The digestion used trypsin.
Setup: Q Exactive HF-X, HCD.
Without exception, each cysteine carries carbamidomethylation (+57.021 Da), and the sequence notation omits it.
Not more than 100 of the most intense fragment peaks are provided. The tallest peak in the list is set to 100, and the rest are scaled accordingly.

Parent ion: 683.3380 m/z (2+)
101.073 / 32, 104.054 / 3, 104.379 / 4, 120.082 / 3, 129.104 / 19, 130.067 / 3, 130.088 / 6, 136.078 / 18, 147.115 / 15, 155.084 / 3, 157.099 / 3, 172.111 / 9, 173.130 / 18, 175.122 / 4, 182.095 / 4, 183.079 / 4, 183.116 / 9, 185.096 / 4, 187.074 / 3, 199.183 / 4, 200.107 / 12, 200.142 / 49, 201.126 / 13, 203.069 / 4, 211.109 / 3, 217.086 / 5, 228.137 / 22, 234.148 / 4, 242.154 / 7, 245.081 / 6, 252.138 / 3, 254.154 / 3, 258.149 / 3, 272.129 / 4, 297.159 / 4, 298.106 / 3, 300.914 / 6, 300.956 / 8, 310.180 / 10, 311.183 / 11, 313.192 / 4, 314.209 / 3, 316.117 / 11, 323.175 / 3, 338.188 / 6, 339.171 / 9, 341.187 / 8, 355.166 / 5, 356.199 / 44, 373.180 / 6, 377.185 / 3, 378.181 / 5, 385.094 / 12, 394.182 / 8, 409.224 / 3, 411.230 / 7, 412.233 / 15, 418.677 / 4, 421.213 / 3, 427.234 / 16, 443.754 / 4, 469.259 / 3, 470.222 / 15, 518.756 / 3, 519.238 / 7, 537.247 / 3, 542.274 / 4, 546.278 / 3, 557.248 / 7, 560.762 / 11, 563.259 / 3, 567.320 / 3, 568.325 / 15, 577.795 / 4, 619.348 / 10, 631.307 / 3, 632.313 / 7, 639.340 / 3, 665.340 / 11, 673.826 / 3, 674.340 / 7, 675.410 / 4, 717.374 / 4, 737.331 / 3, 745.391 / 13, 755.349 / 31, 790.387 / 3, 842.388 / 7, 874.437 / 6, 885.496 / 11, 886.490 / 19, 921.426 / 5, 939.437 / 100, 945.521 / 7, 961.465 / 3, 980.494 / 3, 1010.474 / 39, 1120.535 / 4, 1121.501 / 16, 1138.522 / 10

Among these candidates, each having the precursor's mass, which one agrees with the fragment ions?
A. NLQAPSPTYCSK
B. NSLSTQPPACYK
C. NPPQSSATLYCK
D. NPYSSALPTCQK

Option A: NLQAPSPTYCSK.

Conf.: 0.99
Marked peaks:
| m/z | ion |
|---|---|
| 939.437 | y8 |
| 200.142 | a2 |
| 356.199 | b3 |
| 1010.474 | y9 |
| 101.073 | Imm-Q |
| 755.349 | y6 |
| 228.137 | b2 |
| 129.104 | y1-H2O |
| 136.078 | Imm-Y |
| 427.234 | b4 |
| 1121.501 | y10-NH3 |
| 147.115 | y1 |
| 470.222 | y8++ |
| 200.107 | int(QA) |
| 560.762 | y10-H2O++ |
| 1138.522 | y10 |
| 172.111 | int(QA-CO) |
| 339.171 | b3-NH3 |
| 394.182 | y3 |
| 842.388 | y7 |
| 674.340 | p-H2O++ |
| 242.154 | int(LQ) |
| 557.248 | y4 |
| 130.088 | y1-NH3 |
| 338.188 | b3-H2O |
| 378.181 | y6++ |
| 921.426 | y8-H2O |
| 297.159 | int(QAP) |
| 1120.535 | y10-H2O |
| 185.096 | int(PS) |
| 234.148 | y2 |
| 313.192 | int(LQA) |
| 409.224 | b4-H2O |
| 157.099 | int(PS-CO) |
| 211.109 | b2-NH3 |
| 737.331 | y6-H2O |